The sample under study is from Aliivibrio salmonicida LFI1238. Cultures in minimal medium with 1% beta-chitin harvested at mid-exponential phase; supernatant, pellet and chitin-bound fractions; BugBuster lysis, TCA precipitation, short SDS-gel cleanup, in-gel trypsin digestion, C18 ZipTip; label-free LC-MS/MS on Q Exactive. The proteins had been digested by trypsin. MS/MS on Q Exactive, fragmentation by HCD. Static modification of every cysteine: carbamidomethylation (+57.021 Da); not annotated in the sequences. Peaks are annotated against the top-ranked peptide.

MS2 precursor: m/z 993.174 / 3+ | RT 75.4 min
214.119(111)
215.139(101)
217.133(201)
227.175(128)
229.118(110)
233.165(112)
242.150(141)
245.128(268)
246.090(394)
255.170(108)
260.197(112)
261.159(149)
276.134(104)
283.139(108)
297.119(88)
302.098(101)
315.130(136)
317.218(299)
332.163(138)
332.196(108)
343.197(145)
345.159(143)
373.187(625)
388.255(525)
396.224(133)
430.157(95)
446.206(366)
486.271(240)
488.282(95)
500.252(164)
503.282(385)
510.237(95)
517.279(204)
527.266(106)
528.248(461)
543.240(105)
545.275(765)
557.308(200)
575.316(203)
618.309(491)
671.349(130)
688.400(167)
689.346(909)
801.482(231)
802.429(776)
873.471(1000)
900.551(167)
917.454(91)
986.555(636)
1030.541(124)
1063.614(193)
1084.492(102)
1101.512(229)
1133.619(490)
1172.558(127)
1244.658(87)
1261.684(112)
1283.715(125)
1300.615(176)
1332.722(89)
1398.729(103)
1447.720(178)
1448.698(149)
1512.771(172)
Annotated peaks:
mz,ion
260.197,y2
317.218,y3
388.255,y4
503.282,y5
618.309,y6
689.346,y7
802.429,y8
873.471,y9
986.555,y10
1133.619,y11
1261.684,y12
1332.722,y13
332.163,b3
446.206,b4
545.275,b5
917.454,b8
1030.541,b9
1244.658,y12-NH3
527.266,b5-H2O
528.248,b5-NH3
517.279,a5
214.119,int NV
217.133,int PF-CO
229.118,int DL
233.165,int FL-CO
242.150,int QL
245.128,int PF
246.090,int MN
261.159,int FL
276.134,int FQ
302.098,int ADD
315.130,int DAQ
332.196,int FLA
345.159,int MNV
373.187,int PFQ
486.271,int PFQL
557.308,int PFQLA
671.349,int PFQLAN
Candidate: SLMNVPFQLANSDLDAQFLALADDAGLK
Chance of being right: 99%
Explained intensity: 76%
Bond coverage: 17 of 27
Protein match: Phosphoserine aminotransferase (serC, B6EHR4)
Location: 294-321
Neutral mass: 2976.500 Da
Order not shown by the fragments: S1-M3, P6-Q8, A10-D15, L27-K28